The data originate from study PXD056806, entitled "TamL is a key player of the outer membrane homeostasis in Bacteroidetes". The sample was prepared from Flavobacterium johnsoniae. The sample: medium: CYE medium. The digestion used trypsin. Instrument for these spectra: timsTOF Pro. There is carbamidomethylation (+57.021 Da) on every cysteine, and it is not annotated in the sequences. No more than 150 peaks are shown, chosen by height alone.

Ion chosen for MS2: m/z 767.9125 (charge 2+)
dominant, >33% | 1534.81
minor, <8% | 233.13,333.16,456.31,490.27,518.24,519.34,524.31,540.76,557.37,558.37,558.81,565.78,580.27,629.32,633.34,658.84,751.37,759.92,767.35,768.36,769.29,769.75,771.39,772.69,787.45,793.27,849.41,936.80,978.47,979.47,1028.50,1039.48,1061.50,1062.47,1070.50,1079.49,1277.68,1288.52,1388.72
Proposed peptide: DRFTLDTETPLVK, 90%
Formula: C68H111N17O23; Mass error: +4.3 ppm; Matched intensity: 76%; Bond coverage: 7 of 12; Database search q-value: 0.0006; Organism: Flavobacterium johnsoniae; Measured neutral mass: 1533.810 Da; Residues the ladder does not order: D1-F3, T4-L5, P10-V12
Peak annotations: y4 = 456.31; y5 = 557.37; y10^2 = 558.81; b10-NH3^2 = 580.27; b5 = 633.34; y7 = 787.45; b7 = 849.41; b8 = 978.47; b8 isotope = 979.47; b9-H2O = 1061.50; b9-NH3 = 1062.47; b9 = 1079.49; b12 = 1388.72; parent = 1534.81